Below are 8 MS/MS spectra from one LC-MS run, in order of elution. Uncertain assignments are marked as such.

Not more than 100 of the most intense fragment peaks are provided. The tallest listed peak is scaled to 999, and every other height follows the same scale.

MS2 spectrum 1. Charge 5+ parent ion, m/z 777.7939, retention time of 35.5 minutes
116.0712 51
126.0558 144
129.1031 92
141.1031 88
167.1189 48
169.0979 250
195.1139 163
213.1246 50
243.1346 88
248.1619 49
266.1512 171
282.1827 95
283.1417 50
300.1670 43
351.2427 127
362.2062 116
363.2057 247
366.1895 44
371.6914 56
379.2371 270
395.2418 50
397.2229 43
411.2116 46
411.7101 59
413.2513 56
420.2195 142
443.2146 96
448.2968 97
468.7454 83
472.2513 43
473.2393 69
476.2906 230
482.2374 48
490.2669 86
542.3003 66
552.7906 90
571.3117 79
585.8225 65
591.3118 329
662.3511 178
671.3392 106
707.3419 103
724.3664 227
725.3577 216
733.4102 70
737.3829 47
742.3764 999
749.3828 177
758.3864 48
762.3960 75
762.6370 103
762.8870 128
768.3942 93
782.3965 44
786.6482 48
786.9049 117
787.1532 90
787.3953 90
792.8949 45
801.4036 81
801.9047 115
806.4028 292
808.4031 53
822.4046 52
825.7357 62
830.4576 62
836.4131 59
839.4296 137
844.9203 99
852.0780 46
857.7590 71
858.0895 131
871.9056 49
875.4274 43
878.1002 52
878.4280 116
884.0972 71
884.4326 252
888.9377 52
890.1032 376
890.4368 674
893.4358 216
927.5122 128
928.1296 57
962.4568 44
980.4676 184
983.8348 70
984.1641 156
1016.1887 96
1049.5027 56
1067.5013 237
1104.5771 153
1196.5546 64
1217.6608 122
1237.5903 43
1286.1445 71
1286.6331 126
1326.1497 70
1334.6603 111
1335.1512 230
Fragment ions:
248.16 y2
362.21 y3
490.27 y4
591.31 y5
662.35 y6
749.38 y7
806.40 y8
893.44 y9
980.47 y10
1067.50 y11
1196.55 y12
1237.59 y24²⁺
857.76 y25³⁺
1334.66 y26²⁺
890.10 y26³⁺
983.83 y29³⁺
1016.19 y30³⁺
300.17 b3
413.25 b4
542.30 b5
671.34 b6
742.38 b7
371.69 b7²⁺
839.43 b8
420.22 b8²⁺
468.75 b9²⁺
1104.58 b11
552.79 b11²⁺
1217.66 b12
129.10 y1-H2O
116.07 y2-NH3²⁺
472.25 y4-H2O
473.24 y4-NH3
366.19 y7-H2O²⁺
875.43 y9-H2O
962.46 y10-H2O
1049.50 y11-H2O
1326.15 y26-NH3²⁺
283.14 b3-NH3
395.24 b4-H2O
724.37 b7-H2O
725.36 b7-NH3
822.40 b8-NH3
411.21 b8-H2O²⁺
411.71 b8-NH3²⁺
141.10 internal AP-CO
167.12 internal PP-CO
169.10 internal AP
195.11 internal PP
243.13 internal LE
266.15 internal APP
282.18 internal PAL
363.21 internal APPP
379.24 internal PPAL
443.21 internal LEEA
476.29 internal PPPAL
858.09 y25³⁺ iso1
890.44 y26³⁺ iso1
984.16 y29³⁺ iso1
1335.15 y26²⁺ iso1
Candidate sequences:
* NGKLEEAPPPALPPPPRPVADKDTSNESSSGSATQNTK: firm
Calculated monoisotopic mass: 3883.9188 Da; From protein: Muscarinic acetylcholine receptor M4 (CHRM4, P08173); Protein's organism: Homo sapiens

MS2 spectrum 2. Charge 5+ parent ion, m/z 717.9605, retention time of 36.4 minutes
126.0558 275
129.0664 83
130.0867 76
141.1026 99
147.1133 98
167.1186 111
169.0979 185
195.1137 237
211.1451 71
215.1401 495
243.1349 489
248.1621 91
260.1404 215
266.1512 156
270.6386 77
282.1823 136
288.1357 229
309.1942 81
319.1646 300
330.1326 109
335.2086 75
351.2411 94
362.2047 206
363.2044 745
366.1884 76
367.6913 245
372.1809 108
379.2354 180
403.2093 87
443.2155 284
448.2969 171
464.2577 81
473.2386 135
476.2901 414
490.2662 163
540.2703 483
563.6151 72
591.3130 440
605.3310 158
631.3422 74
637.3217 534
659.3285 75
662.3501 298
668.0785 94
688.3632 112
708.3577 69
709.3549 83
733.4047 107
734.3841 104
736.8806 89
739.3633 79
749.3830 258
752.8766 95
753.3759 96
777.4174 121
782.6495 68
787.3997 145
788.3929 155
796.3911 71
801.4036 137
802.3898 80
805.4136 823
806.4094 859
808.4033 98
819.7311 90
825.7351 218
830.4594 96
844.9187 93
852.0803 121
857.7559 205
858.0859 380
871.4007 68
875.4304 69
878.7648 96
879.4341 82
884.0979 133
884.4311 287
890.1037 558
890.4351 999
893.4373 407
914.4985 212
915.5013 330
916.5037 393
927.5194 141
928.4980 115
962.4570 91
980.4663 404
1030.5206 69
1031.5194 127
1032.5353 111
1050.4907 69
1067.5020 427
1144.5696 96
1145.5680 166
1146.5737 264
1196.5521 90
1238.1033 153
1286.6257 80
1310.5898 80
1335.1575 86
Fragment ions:
147.11 y1
248.16 y2
362.20 y3
490.27 y4
591.31 y5
662.35 y6
749.38 y7
806.41 y8
893.44 y9
980.47 y10
1067.50 y11
1196.55 y12
1310.59 y13
871.40 y17²⁺
857.76 y25³⁺
890.10 y26³⁺
243.13 b2
372.18 b3
443.22 b4
540.27 b5
637.32 b6
734.38 b7
805.41 b8
130.09 y1-NH3
473.24 y4-NH3
366.19 y7-H2O²⁺
788.39 y8-H2O
875.43 y9-H2O
962.46 y10-H2O
787.40 b8-H2O
914.50 b18-NH3²⁺
215.14 a2
777.42 a8
141.10 internal AP-CO
167.12 internal PP-CO
169.10 internal AP
195.11 internal PP
211.15 internal LP
266.15 internal APP
282.18 internal PAL
330.13 internal EEA
363.20 internal APPP
379.24 internal PPAL
476.29 internal PPPAL
858.09 y25³⁺ iso1
890.44 y26³⁺ iso1
Candidate sequences:
* LEEAPPPALPPPPRPVADKDTSNESSSGSATQNTK: firm
Calculated monoisotopic mass: 3584.7594 Da; From protein: Muscarinic acetylcholine receptor M4 (CHRM4, P08173); Protein's organism: Homo sapiens

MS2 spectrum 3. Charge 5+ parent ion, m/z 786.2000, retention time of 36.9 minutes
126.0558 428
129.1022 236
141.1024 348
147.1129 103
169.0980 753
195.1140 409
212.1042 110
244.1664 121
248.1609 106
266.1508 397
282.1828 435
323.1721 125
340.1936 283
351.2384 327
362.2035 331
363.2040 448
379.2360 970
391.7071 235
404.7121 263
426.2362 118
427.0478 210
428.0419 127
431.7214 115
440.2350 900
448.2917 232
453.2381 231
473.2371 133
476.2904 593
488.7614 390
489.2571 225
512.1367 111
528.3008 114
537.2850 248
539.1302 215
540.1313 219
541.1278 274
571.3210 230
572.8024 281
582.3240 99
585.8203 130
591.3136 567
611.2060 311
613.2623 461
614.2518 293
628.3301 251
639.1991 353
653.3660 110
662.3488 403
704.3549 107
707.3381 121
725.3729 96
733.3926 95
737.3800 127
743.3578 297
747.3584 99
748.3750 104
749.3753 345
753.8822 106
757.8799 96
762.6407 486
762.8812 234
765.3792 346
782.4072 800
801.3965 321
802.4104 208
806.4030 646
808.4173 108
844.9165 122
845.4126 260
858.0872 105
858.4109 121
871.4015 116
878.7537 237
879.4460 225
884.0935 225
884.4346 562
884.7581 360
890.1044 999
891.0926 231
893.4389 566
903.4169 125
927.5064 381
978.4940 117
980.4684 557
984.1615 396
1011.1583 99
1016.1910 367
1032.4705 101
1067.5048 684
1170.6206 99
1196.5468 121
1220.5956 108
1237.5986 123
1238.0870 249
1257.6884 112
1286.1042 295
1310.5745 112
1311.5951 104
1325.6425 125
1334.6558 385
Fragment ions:
147.11 y1
248.16 y2
362.20 y3
591.31 y5
662.35 y6
749.38 y7
806.40 y8
893.44 y9
980.47 y10
1067.50 y11
1196.55 y12
1310.57 y13
871.40 y17²⁺
1237.60 y24²⁺
1286.10 y25²⁺
1334.66 y26²⁺
890.10 y26³⁺
1016.19 y30³⁺
978.49 b9
129.10 y1-H2O
473.24 y4-NH3
1325.64 y26-H2O²⁺
266.15 internal APP
282.18 internal PAL
363.20 internal APPP
379.24 internal PPAL
476.29 internal PPPAL
Candidate sequences:
* (ac)-NGKLEEAPPPALPPPPRPVADKDTSNESSSGSATQNTK: good
Calculated monoisotopic mass: 3925.9294 Da; From protein: Muscarinic acetylcholine receptor M4 (CHRM4, P08173); Protein's organism: Homo sapiens

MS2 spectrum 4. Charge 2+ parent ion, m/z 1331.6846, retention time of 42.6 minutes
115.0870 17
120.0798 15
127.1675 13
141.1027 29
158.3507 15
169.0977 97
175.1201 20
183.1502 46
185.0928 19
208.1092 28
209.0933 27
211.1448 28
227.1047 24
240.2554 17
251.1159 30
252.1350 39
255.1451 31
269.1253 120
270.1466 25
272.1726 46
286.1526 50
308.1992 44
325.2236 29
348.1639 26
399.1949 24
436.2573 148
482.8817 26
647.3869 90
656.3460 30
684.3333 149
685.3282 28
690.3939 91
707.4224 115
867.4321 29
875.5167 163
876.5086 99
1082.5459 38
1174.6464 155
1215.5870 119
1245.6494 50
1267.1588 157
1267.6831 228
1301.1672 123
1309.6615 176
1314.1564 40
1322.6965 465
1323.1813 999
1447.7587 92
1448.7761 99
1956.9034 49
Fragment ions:
175.12 y1
272.17 y2
707.42 y6
875.52 y8
1174.65 y11
1447.76 y14
1267.16 y24²⁺
286.15 b2
684.33 b6
1215.59 b11
255.15 y2-NH3
690.39 y6-NH3
269.13 b2-NH3
867.43 b8-NH3
685.33 b13-H2O²⁺
1323.18 p-NH3²⁺
141.10 internal PA-CO
169.10 internal PA
183.15 internal PL-CO
211.14 internal PL
252.14 internal PAT-H2O
270.15 internal PAT
308.20 internal PPL
436.26 internal PPLQ
Candidate sequences:
* ERPATELSTTEATTPAMPAPPLQPR: good
Calculated monoisotopic mass: 2661.3432 Da; From protein: Muscarinic acetylcholine receptor M4 (CHRM4, P08173); Protein's organism: Homo sapiens

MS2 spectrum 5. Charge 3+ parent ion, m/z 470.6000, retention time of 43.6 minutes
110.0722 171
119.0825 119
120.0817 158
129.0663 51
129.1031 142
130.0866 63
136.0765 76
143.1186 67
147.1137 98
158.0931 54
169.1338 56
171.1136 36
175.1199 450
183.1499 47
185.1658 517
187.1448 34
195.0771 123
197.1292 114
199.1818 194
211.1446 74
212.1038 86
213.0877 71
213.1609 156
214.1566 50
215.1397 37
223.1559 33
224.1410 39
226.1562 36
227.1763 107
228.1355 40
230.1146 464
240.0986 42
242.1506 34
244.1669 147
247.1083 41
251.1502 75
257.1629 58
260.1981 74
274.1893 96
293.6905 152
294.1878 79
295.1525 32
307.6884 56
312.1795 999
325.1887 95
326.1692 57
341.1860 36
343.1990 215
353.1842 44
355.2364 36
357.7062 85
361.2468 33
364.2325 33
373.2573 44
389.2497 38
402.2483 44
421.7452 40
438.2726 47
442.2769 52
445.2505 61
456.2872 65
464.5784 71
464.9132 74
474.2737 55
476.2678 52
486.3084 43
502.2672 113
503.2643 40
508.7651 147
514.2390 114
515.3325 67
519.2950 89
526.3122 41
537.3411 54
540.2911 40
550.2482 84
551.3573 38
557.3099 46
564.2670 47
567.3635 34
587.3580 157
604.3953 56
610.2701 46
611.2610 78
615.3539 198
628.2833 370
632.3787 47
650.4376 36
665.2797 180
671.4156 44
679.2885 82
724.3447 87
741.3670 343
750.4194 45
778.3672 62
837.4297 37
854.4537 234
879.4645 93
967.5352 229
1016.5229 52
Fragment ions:
175.12 y1
312.18 y2
514.24 y4
628.28 y5
741.37 y6
854.45 y7
967.54 y8
213.16 b2
158.09 y1-NH3
295.15 y2-NH3
610.27 y5-H2O
611.26 y5-NH3
724.34 y6-NH3
837.43 y7-NH3
537.34 b5-H2O
185.17 a2
325.19 internal LTQ-H2O
343.20 internal LTQ
355.24 internal QLL
456.29 internal LTQL
110.07 imm(H)
Candidate sequences:
* VLTQLLLNSDHR via the M+1 peak: fair
* VLTQ(deam)LLLNSDHR: speculative
Either deamidation, or the instrument picked a heavier isotope.
From protein: Protein odr-4 homolog (ODR4, Q5SWX8); Protein's organism: Homo sapiens

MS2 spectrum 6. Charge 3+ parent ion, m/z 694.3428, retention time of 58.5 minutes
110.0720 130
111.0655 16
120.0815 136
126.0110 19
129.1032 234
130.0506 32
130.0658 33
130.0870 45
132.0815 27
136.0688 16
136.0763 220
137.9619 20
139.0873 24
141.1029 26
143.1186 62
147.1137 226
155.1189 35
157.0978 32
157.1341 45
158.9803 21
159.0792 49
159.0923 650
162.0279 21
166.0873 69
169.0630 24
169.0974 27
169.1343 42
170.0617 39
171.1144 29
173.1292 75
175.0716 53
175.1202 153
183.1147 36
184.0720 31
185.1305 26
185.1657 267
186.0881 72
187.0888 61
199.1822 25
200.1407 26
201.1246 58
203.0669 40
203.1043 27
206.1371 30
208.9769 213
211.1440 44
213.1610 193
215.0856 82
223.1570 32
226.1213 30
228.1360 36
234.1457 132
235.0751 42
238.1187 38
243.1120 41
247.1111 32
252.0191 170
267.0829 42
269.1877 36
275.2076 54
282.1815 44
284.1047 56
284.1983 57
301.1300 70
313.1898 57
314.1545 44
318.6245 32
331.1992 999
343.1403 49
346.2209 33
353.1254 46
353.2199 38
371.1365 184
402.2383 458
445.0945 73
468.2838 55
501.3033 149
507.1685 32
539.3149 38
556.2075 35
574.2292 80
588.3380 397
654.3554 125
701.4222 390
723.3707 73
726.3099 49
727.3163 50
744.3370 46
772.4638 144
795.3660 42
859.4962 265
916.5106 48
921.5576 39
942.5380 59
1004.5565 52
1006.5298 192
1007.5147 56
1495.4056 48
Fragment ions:
147.11 y1
234.15 y2
331.20 y3
402.24 y4
501.30 y5
588.34 y6
701.42 y7
772.46 y8
859.50 y9
1006.53 y10
203.07 b2
574.23 b5
744.34 b7
129.10 y1-H2O
130.09 y1-NH3
313.19 y3-H2O
157.10 y3-H2O²⁺
371.14 b3-H2O
727.32 b7-NH3
175.07 a2
141.10 internal AP-CO
143.12 internal GI-CO
157.13 internal AL-CO
159.08 internal SA
169.10 internal AP
171.11 internal GI
173.13 internal TV-CO
183.11 internal TV-H2O
185.13 internal AL
186.09 internal NA
201.12 internal TV
235.08 internal M(ox)S
243.11 internal NAG
247.11 internal VM(ox)
301.13 internal WN
159.09 imm(W)
Candidate sequences:
* DSWNAGIMTVM(ox)SALSVAPSK: firm
Calculated monoisotopic mass: 2079.9969 Da; From protein: MICOS complex subunit MIC13 (MICOS13, Q5XKP0); Protein's organism: Homo sapiens

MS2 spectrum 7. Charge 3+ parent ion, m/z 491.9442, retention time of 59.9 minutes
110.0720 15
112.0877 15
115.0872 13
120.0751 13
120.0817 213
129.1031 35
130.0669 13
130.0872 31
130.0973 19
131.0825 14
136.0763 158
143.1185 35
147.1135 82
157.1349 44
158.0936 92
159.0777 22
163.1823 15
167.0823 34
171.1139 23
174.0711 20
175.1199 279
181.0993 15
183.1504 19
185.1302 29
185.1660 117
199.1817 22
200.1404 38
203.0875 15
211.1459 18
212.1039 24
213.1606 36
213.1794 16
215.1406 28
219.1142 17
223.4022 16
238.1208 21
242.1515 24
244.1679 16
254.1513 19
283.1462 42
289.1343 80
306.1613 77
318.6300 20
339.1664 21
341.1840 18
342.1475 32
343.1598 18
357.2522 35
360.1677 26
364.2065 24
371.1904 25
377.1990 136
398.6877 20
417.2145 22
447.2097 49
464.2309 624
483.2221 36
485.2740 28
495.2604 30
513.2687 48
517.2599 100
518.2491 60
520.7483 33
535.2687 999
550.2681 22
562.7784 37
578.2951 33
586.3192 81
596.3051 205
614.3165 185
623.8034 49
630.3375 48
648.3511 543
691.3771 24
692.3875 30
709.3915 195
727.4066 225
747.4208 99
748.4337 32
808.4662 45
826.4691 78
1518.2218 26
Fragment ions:
175.12 y1
306.16 y2
377.20 y3
464.23 y4
535.27 y5
648.35 y6
747.42 y7
614.32 b7
727.41 b8
826.47 b9
158.09 y1-NH3
289.13 y2-NH3
360.17 y3-NH3
447.21 y4-NH3
517.26 y5-H2O
630.34 y6-H2O
181.10 b2-H2O
339.17 b4-H2O
483.22 b6-H2O
596.31 b7-H2O
709.39 b8-H2O
808.47 b9-H2O
171.11 a2
586.32 a7
131.08 internal SA-CO
157.13 internal LA-CO
159.08 internal SA
185.13 internal LA
185.17 internal LV-CO
203.09 internal AM
213.16 internal LV
513.27 internal PSASGL
112.09 imm(R-NH3)
Candidate sequences:
* TPSASGLLVLASAMR: firm
Calculated monoisotopic mass: 1472.8021 Da; From protein: Dynein axonemal assembly factor 5 (DNAAF5, Q86Y56); Protein's organism: Homo sapiens

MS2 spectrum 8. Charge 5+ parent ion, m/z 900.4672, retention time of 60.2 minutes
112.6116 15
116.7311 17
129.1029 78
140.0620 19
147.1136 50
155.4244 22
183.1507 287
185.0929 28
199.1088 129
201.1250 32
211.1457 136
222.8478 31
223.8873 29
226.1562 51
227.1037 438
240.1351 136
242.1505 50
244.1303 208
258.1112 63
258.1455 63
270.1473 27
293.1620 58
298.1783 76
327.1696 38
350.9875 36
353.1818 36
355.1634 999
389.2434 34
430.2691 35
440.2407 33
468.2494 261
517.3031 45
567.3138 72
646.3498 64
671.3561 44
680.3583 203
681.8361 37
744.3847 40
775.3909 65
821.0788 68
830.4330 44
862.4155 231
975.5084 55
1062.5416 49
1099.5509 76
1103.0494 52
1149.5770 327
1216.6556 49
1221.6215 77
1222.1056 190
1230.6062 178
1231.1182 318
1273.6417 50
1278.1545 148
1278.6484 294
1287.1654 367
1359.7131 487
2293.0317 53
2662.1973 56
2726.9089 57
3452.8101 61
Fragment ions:
147.11 y1
389.24 y3
517.30 y4
646.35 y5
775.39 y6
862.42 y7
975.51 y8
1062.54 y9
1149.58 y10
1359.71 y12
680.36 y12²⁺
258.15 b2
242.15 b4²⁺
830.43 b14²⁺
1230.61 b21²⁺
1287.17 b22²⁺
129.10 y1-H2O
671.36 y12-H2O²⁺
240.14 b2-H2O
1221.62 b21-H2O²⁺
1222.11 b21-NH3²⁺
1278.15 b22-H2O²⁺
1278.65 b22-NH3²⁺
183.15 internal IP-CO
199.11 internal PE-CO
201.13 internal IS
211.15 internal IP
226.16 internal KP
227.10 internal PE
258.11 internal EQ
298.18 internal PIS
355.16 internal PEQ
468.25 internal IPEQ
1231.12 b21²⁺ iso1
Candidate sequences:
* EKPKPDFYIQDINAGLRDETEIPEQLVPISSLSEEQLEK: good
Calculated monoisotopic mass: 4497.2803 Da; From protein: tRNA:m(4)X modification enzyme TRM13 homolog (TRMT13, Q9NUP7); Protein's organism: Homo sapiens

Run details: Biological source: Homo sapiens. The sample was digested using trypsin. Fragmentation used: HCD.